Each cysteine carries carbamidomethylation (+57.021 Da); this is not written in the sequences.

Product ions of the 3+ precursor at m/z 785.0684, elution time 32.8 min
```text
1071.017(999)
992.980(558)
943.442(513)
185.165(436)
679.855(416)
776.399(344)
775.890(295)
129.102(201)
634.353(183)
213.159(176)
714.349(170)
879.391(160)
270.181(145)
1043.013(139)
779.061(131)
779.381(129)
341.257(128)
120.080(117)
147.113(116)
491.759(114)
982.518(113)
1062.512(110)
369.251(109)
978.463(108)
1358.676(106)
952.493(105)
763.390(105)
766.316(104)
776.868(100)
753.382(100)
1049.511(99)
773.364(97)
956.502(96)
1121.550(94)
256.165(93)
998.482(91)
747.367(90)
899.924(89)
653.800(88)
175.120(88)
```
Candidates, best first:
1. LVGVVSWGRGCAEPNHPGVYAK (90%)
Mods: only the fixed ones
Elemental formula: C105H161N31O29S
Calculated monoisotopic mass: 2352.1797 Da
Error: +1.6 ppm
Share of listed intensity explained: 62%
Bond coverage: 8 of 21
Precursor neutral mass: 2352.183 Da
Peaks accounted for:
- y1, 147.113
- y6, 634.353
- y9, 982.518
- y9^2, 491.759
- y16^2, 899.924
- y17^2, 943.442
- y18^2, 992.980
- y20^2, 1071.017
- y20^3, 714.349
- b2, 213.159
- b3, 270.181
- b4, 369.251
- y1-H2O, 129.102
- y20-NH3^2, 1062.512
- b19-NH3^2, 978.463
- a2, 185.165
- a4, 341.257
- parent-H2O^3, 779.061
- parent-NH3^3, 779.381
- internal VGV, 256.165

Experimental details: Recorded for this sample: run type: standard. The peptide ions were fragmented by HCD. The sample consists of synthetic peptides.